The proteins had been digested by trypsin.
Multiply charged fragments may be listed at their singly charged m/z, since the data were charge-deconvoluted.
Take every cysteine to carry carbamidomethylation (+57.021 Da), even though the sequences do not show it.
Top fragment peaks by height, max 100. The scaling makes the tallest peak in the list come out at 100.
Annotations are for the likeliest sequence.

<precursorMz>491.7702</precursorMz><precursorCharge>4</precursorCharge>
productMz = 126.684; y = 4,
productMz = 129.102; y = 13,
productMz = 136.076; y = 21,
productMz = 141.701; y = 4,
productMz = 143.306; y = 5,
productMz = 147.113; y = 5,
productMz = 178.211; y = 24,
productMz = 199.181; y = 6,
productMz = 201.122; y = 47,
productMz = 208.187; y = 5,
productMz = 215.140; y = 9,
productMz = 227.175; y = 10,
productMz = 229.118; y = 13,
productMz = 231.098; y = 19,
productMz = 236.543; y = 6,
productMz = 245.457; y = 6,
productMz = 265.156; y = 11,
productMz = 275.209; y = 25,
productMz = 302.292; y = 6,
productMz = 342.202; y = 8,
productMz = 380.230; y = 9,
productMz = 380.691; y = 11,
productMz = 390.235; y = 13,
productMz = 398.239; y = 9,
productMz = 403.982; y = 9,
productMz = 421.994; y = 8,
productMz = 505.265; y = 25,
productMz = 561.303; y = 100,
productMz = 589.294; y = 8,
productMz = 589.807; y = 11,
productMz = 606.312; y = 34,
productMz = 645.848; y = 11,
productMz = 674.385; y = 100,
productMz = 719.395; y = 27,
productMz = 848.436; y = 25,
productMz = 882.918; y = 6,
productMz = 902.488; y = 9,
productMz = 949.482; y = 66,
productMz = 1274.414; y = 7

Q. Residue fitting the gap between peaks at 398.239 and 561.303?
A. That is a gap of 163.064, so it matches tyrosine (Y) (residue mass 163.063).

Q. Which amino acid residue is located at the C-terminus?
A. Residue: lysine (K).

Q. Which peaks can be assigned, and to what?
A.
129.102 y1-H2O
136.076 imm(Y)
147.113 y1
199.181 int(LL-CO)
201.122 int(LD-CO)
215.140 int(IT)
227.175 int(LL)
229.118 int(LD)
231.098 int(TE)
275.209 y2
342.202 int(LLD)
380.230 b4-H2O
390.235 y3
398.239 b4
505.265 y4
561.303 b5
589.294 y10²⁺
606.312 y5
645.848 y11²⁺
674.385 b6
719.395 y6
848.436 y7
902.488 b8
949.482 y8

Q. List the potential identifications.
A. {"KPATYLLDITELTN(+0.98)DKK": "99%"}

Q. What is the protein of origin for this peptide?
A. Sortilin-related receptor (LOC113495973, A0A7E5VR08, Trichoplusia ni), residues 2098 to 2114.

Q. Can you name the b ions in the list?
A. b4, b5, b6 and b8.